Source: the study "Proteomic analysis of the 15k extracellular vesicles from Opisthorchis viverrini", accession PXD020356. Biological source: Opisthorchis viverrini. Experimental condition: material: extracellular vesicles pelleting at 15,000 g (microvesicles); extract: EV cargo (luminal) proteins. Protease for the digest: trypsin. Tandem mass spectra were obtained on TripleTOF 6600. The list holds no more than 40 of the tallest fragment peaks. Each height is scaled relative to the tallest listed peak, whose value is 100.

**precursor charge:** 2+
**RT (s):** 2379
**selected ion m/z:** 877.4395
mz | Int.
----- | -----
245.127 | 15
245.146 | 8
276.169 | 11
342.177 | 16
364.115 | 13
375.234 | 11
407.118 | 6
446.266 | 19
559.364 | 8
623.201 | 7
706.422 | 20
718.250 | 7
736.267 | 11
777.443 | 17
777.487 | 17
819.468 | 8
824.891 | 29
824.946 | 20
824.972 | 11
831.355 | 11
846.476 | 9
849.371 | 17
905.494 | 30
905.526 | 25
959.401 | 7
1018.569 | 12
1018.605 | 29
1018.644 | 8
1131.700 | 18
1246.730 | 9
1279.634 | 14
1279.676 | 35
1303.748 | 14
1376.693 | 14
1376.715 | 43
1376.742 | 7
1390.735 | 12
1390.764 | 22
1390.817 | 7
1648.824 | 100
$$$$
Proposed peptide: SEM(+15.99)SGDLLQAFLAVTR
Estimated confidence: very high
Modified residues: oxidation on M3 | Monoisotopic mass: 1752.8716 Da | Bond coverage: 11 of 15 | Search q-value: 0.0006 | Neutral mass: 1752.864 Da
Ion assignments:
mz,ion
276.17,y2
364.12,b3
375.23,y3
446.27,y4
559.36,y5
623.20,b6
706.42,y6
831.36,b8-H2O
849.37,b8
905.53,y8
959.40,b9-H2O
1018.61,y9
1131.70,y10
1246.73,y11
1303.75,y12
1390.76,y13
1648.82,y15-H2O